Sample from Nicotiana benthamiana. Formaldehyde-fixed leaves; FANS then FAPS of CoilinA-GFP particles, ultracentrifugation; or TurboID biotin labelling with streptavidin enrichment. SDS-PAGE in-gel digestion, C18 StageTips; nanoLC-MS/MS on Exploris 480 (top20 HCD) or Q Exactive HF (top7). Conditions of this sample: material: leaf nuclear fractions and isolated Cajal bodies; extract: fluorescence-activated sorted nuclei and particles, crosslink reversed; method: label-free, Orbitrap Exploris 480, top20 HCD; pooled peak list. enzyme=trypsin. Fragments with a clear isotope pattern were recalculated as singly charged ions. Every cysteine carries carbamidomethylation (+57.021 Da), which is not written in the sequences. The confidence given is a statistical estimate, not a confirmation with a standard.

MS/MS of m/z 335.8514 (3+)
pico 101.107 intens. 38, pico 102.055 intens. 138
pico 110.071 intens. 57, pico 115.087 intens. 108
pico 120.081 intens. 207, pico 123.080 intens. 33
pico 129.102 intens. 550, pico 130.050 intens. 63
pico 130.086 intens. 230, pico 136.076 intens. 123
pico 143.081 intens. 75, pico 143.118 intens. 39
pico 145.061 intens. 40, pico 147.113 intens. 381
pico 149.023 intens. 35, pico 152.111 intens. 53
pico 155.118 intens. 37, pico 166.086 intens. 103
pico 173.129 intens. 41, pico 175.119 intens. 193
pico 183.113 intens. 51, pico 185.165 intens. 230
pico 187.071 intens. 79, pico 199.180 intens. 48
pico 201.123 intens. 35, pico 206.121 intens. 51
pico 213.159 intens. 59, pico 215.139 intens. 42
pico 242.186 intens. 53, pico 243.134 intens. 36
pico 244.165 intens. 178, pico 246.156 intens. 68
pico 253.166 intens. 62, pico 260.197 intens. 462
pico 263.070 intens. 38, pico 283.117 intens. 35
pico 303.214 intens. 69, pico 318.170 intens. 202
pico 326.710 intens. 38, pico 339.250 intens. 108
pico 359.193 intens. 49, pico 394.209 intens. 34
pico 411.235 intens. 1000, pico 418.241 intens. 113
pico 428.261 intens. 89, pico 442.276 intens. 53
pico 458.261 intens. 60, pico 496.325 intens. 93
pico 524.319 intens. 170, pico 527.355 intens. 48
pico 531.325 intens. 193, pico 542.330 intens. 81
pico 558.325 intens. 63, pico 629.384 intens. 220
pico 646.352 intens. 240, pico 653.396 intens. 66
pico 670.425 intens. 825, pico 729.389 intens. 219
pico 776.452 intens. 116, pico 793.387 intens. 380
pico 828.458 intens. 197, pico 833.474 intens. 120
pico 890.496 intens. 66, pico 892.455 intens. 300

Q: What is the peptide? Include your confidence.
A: LVM[+15.9949]DLDRK
P(correct): 0.99
Not ruled out: none

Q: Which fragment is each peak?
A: 147.113 is y1 +K | 303.214 is y2 +R | 152.111 is y2^2 | 418.241 is y3 +D | 531.325 is y4 +L | 646.352 is y5 +D | 793.387 is y6 +M[+15.9949] | 892.455 is y7 +V | 213.159 is b2 +LV | 129.102 is y1-H2O | 130.086 is y1-NH3 | 729.389 is y6-CH4SO | 828.458 is y7-CH4SO | 185.165 is a2 | 101.107 is Imm-K

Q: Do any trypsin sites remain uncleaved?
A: 1 altogether: after R7.

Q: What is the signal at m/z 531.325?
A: m/z 531.325 is assigned as y4, that is, the last 4 residues (LDRK), charge 1+.